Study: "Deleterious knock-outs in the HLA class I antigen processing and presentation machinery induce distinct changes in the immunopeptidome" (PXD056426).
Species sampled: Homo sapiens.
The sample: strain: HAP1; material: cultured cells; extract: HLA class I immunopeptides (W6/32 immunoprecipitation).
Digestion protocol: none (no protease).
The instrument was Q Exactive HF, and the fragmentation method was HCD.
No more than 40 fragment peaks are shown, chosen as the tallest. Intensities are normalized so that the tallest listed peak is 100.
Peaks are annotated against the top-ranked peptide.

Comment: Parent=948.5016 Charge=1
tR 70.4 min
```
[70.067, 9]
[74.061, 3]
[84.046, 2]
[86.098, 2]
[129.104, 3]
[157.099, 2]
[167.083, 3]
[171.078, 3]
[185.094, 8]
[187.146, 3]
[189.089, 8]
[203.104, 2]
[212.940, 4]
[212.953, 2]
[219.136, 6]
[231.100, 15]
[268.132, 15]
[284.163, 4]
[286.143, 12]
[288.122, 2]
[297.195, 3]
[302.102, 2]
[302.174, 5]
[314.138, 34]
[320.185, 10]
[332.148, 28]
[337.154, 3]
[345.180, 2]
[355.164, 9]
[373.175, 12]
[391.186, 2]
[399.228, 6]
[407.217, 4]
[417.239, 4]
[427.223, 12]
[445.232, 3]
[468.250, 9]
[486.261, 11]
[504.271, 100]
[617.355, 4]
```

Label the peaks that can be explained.
y2 219.136, y3 320.185, y4 407.217, y5 504.271, y6 617.355, b2 231.100, b3 332.148, b4 445.232, y3-H2O 302.174, y5-H2O 486.261, b4-H2O 427.223, a1 74.061, a2 203.104, a4 417.239, internal-PS-CO 157.099, internal-PS-H2O 167.083, internal-ST-H2O 171.078, internal-PS 185.094, internal-ST 189.089, internal-PST-H2O 268.132, internal-PST 286.143, internal-PSTS 373.175, internal-TIPS 399.228, immonium P 70.067, immonium E-H2O 84.046, immonium L/I 86.098

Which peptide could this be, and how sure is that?
TETIPSTSL
Confidence in the match: confident
Competing matches: none

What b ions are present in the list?
b2, b3 and b4.

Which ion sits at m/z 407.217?
m/z 407.217 is assigned as y4, that is, the last 4 residues (STSL), charge 1+.